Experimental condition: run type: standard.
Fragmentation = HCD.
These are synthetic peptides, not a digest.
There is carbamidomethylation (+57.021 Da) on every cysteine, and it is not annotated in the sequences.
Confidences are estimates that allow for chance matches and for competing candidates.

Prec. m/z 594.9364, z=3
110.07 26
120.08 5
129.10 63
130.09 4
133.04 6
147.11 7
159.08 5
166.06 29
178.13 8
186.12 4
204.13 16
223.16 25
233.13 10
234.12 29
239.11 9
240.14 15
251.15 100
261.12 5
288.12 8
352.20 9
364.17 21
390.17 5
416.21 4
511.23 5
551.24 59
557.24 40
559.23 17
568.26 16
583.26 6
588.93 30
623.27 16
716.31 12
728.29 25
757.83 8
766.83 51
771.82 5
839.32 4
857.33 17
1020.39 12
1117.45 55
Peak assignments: 110.07 is imm(H), 120.08 is imm(F), 129.10 is y1-H2O+, 130.09 is y1-NH3+, 133.04 is imm(C(cam)), 147.11 is y1+, 159.08 is internal-TG, 186.12 is y2-H2O+, 204.13 is y2+, 223.16 is a2+, 233.13 is internal-PY-CO, 239.11 is internal-HT, 251.15 is b2+, 261.12 is internal-PY, 288.12 is internal-TGE, 352.20 is b3+, 364.17 is y3+, 390.17 is internal-PYE, 416.21 is internal-TGEK, 511.23 is y4+, 557.24 is y14+++, 559.23 is y9++, 568.26 is y5+, 588.93 is precursor-H2O+++, 623.27 is y10++, 716.31 is y12++, 728.29 is y6+, 757.83 is y13-H2O++, 766.83 is y13++, 839.32 is y7-H2O+, 857.33 is y7+, 1020.39 is y8+, 1117.45 is y9+
Top candidate: LHTGEKPYECGFCGK, very high
Mods: only the fixed ones; Mass error: +0.5 ppm; Cleavages seen: 13 of 14; Measured neutral mass: 1781.787 Da; Stretches of unproven order: G4-E5